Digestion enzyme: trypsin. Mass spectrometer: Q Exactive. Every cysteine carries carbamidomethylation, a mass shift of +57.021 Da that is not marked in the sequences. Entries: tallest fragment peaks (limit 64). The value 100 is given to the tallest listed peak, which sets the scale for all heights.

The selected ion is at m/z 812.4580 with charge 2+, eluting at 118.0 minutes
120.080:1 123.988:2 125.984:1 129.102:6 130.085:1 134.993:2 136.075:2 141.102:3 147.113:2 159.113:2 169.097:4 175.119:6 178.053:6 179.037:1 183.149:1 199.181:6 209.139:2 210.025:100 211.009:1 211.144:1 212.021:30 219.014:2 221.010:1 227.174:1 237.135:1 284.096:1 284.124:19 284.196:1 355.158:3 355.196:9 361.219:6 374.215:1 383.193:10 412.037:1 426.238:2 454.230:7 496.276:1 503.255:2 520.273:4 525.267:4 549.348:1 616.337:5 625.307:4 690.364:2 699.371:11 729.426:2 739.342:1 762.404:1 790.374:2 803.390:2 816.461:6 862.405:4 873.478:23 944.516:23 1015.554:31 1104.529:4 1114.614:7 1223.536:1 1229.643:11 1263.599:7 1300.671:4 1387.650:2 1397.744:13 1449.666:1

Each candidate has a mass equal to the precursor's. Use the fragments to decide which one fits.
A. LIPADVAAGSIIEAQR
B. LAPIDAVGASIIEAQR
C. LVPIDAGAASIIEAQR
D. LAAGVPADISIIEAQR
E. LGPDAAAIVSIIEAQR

A. Matched b and y ions: 15 for A, 9 for B, 7 for C, 6 for D and 9 for E.

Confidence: firm, 99%
Fragment annotation:
m/z 175.119: y_1
m/z 374.215: y_3
m/z 503.255: y_4
m/z 616.337: y_5
m/z 729.426: y_6
m/z 816.461: y_7
m/z 873.478: y_8
m/z 944.516: y_9
m/z 1015.554: y_10
m/z 1114.614: y_11
m/z 1229.643: y_12
m/z 1300.671: y_13
m/z 1397.744: y_14
m/z 699.371: y_14²⁺
m/z 227.174: b_2
m/z 690.364: y_14-H2O²⁺
m/z 199.181: a_2
m/z 284.124: int PAD
m/z 383.193: int PADV
m/z 454.230: int PADVA
m/z 525.267: int PADVAA